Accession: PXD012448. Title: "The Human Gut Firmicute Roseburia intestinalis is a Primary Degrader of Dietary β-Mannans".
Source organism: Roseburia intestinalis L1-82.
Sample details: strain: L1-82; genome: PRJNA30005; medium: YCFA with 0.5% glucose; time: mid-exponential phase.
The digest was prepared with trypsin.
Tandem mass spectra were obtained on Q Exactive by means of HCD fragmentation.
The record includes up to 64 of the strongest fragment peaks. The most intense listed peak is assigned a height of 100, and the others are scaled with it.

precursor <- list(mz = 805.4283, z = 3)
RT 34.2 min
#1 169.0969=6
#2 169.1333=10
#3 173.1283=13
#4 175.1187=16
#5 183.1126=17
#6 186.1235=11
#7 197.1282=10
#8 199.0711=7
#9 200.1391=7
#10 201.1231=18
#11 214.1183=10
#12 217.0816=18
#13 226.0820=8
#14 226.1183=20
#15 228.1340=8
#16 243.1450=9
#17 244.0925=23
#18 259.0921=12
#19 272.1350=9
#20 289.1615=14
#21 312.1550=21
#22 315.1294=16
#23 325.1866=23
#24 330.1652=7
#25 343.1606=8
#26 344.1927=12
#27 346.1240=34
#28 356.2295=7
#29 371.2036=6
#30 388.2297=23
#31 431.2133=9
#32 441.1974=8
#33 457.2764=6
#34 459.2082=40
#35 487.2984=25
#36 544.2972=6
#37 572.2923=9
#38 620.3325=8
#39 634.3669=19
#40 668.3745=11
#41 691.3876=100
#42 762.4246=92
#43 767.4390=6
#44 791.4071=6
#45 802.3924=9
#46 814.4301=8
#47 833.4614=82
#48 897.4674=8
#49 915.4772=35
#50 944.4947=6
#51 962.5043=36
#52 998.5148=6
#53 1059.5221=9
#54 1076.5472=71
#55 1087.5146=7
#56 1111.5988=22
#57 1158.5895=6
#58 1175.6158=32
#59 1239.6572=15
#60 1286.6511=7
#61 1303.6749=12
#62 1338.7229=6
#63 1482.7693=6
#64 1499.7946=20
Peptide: ISEEIGK[+57.0215]TPVQVNEAAGFVVNR
Est. probability: 75%
Competing matches: none of these - 25%
Measured neutral mass: 2413.263 Da
Explained peaks:
169.1333 int PV-CO
173.1283 a2
175.1187 y1
183.1126 b2-H2O
186.1235 int VN-CO
197.1282 int PV
199.0711 int SE-H2O
200.1391 int VQ-CO
201.1231 b2
214.1183 int VN
217.0816 int SE
226.0820 int NE-H2O
228.1340 int VQ
243.1450 int GK[+57.0215]
244.0925 int NE
259.0921 int EE
272.1350 y2-NH3
289.1615 y2
312.1550 b3-H2O
315.1294 int NEA
325.1866 int PVQ
330.1652 b3
343.1606 int VNE
344.1927 int GK[+57.0215]T
346.1240 int SEE
356.2295 int IGK[+57.0215]
371.2036 y3-NH3
388.2297 y3
431.2133 a4
441.1974 b4-H2O
457.2764 int IGK[+57.0215]T
459.2082 b4
487.2984 y4
544.2972 a5
572.2923 b5
620.3325 b11(2+)
634.3669 y5
691.3876 y6
762.4246 y7
791.4071 b14(2+)
814.4301 b7
833.4614 y8
897.4674 b8-H2O
915.4772 b8
944.4947 y9-H2O
962.5043 y9
1059.5221 y10-NH3
1076.5472 y10
1111.5988 b10
1158.5895 y11-NH3
1175.6158 y11
1239.6572 b11
1286.6511 y12-NH3
1303.6749 y12
1338.7229 b12
1482.7693 y14-NH3
1499.7946 y14